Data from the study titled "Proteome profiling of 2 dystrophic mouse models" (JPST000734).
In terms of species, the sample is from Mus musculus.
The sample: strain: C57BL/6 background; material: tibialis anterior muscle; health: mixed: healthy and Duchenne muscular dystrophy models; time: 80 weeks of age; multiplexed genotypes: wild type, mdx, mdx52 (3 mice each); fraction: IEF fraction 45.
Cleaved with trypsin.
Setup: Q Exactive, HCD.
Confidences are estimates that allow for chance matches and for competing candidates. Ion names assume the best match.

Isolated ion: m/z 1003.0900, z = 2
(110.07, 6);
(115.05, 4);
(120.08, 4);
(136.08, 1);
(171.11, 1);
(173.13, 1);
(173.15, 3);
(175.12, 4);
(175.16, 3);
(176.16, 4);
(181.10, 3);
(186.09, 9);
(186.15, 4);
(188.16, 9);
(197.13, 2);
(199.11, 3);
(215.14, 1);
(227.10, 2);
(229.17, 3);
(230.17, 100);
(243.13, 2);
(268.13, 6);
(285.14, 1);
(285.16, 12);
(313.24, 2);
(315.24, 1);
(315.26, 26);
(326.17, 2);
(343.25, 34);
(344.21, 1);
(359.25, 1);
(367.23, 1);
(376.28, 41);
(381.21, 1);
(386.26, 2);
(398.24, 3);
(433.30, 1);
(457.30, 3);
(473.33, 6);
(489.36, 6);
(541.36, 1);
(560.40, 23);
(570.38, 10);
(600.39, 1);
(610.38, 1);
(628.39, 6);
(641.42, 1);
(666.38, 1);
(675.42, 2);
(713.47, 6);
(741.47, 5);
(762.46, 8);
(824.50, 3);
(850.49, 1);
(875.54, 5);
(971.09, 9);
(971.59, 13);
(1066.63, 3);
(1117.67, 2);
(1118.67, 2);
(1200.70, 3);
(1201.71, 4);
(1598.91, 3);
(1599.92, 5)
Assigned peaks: 230.17: whole tag, 376.28: y1, 343.25: b1, 315.26: a1, 560.40: y3, 971.59: precursor-CH4SO 2+ isotope, 971.09: precursor-CH4SO 2+, 762.46: y5, 489.36: y2, 628.39: b4, 713.47: a5, 875.54: y6, 741.47: b5, 1201.71: y9-CH4SO isotope, 1200.70: y9-CH4SO, 824.50: b6-CH4SO, 1066.63: b8-CH4SO, 1118.67: y8 isotope, 1117.67: y8, 675.42: y4, 541.36: b3, 610.38: b4-H2O, 600.39: a4, 359.25: y1-NH3
Best hit: (tmt)-LPTSIM(ox)LEISDALK(tmt)
Certainty: very high
Next best: none
Mods: a TMT 6/10/11-plex tag on the N-terminus, oxidation on M6 and a TMT 6/10/11-plex tag on K14 | Monoisotopic mass: 2004.1583 Da | Share of listed intensity explained: 69% | Cleavages seen: 11 of 13 | Protein match: ABI family member 3 binding protein (Abi3bp, A0A338P6S8) | Location: 286-299 | Neutral mass: 2004.165 Da